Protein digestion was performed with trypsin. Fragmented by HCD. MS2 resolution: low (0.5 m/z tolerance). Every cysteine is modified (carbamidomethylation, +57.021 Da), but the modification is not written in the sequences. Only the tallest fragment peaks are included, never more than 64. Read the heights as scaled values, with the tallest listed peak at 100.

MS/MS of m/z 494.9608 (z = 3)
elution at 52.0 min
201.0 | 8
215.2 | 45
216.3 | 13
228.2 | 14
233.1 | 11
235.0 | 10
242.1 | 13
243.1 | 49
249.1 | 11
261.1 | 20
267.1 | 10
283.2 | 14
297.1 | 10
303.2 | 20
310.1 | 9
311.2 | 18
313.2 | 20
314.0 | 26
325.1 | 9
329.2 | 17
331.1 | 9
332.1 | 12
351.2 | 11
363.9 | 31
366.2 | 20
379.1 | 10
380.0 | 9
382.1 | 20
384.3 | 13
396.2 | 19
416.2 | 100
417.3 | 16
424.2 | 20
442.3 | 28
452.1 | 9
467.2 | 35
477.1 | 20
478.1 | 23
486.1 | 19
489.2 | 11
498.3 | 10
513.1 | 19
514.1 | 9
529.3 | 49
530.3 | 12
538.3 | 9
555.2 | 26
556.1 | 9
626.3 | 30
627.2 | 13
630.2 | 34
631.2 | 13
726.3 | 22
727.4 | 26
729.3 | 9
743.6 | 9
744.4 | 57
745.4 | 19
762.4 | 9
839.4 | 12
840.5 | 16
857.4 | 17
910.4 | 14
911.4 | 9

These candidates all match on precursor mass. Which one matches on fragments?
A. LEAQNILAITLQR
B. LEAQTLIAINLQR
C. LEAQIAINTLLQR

Candidate C. Matched b and y ions: 8 for A, 7 for B and 11 for C.

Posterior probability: 0.99
Ions assigned:
215.2	a2+
243.1	b2+
303.2	y2+
416.2	y3+
417.3	y3+ isotope
442.3	b4+
489.2	prec-H2O+++
529.3	y4+
530.3	y4+ isotope
538.3	b5-NH3+
555.2	b5+
556.1	b5+ isotope
626.3	b6+
627.2	b6+ isotope
630.2	y5+
631.2	y5+ isotope
744.4	y6+
745.4	y6+ isotope